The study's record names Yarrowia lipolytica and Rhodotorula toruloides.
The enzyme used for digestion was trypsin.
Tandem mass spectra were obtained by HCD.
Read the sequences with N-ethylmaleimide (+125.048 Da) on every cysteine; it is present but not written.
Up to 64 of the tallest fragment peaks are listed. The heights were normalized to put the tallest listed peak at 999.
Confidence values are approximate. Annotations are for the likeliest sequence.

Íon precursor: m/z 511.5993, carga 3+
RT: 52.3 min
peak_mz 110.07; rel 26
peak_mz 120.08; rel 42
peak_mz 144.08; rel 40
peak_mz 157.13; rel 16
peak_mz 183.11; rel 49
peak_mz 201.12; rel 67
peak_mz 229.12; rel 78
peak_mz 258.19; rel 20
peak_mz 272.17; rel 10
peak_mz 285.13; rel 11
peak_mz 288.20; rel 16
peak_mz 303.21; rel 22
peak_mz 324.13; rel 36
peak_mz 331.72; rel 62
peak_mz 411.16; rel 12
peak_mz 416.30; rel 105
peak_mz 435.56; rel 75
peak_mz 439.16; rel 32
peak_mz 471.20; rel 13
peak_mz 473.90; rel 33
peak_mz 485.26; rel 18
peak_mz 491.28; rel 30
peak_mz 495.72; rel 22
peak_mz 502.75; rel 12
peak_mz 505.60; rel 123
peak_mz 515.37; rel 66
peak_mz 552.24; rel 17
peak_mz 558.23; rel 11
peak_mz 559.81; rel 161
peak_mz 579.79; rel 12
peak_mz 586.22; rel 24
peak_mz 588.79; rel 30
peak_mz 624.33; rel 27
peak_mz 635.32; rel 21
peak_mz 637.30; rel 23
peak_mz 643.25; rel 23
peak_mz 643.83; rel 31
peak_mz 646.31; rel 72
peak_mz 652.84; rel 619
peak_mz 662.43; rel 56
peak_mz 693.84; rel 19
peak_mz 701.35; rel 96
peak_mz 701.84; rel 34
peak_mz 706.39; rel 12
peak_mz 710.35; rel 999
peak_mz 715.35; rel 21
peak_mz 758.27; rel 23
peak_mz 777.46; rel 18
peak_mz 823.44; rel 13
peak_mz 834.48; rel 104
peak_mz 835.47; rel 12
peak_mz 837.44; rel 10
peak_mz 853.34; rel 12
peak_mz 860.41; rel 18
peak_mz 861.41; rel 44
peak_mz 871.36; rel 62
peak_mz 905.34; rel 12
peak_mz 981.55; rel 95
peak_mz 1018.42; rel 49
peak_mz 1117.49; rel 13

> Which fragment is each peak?
110.07  imm H
120.08  imm F
201.12  a2
229.12  b2
258.19  y4(2+)
285.13  internal-HF
303.21  y2
324.13  internal-GEH
331.72  y5(2+)
416.30  y3
435.56  y11(3+)
439.16  internal-DGEH
471.20  internal-GEHF
473.90  y12(3+)
491.28  y8(2+)
505.60  p-18(3+)
515.37  y4
552.24  b5
559.81  y9(2+)
624.33  y10(2+)
643.83  y11-18(2+)
652.84  y11(2+)
662.43  y5
693.84  b12(2+)
701.35  y12-18(2+)
701.84  y12-17(2+)
710.35  y12(2+)
777.46  y6
834.48  y7
853.34  b8-18
871.36  b8
981.55  y8
1018.42  b9
1117.49  b10

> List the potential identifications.
LDGEHFGDFVIRK
ID confidence: 0.99